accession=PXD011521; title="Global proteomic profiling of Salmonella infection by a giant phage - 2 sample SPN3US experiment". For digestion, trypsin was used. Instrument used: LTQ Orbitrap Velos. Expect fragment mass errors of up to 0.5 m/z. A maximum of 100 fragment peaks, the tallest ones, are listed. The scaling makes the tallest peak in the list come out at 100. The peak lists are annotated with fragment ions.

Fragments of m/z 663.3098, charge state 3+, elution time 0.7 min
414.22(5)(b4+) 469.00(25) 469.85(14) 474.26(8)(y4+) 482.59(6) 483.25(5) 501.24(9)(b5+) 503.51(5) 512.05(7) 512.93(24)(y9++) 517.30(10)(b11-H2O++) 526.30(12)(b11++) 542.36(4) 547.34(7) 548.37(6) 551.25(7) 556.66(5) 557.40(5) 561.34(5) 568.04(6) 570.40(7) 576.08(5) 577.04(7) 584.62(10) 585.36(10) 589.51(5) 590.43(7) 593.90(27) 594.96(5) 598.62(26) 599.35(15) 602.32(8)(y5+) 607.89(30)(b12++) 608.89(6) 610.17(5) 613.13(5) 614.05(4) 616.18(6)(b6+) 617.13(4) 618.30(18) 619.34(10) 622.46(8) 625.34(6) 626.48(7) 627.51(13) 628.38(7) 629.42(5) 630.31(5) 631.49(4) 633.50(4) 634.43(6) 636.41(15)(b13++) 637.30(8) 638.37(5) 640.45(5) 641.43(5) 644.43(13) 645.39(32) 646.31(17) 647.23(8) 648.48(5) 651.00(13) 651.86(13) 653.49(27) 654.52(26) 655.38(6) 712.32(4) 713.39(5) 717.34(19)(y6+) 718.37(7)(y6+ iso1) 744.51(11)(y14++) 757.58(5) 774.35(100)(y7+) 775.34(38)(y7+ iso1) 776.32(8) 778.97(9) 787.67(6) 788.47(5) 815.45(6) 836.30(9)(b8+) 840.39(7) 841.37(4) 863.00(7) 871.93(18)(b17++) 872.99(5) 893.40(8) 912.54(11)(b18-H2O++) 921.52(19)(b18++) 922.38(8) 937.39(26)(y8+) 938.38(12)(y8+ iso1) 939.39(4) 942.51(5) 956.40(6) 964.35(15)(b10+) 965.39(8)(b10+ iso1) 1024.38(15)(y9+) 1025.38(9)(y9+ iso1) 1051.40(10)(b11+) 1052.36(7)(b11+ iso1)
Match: GKDISN[Deamidated]GYGASYGDQDIVK (0.95)
Modified residues: deamidation on N6; Precursor mass error: -4.8 ppm; Matched intensity: 42%; Cleavages seen: 12 of 18; Order taken from the database: G1-I4, G7-Y8, G9-A10, D16-I17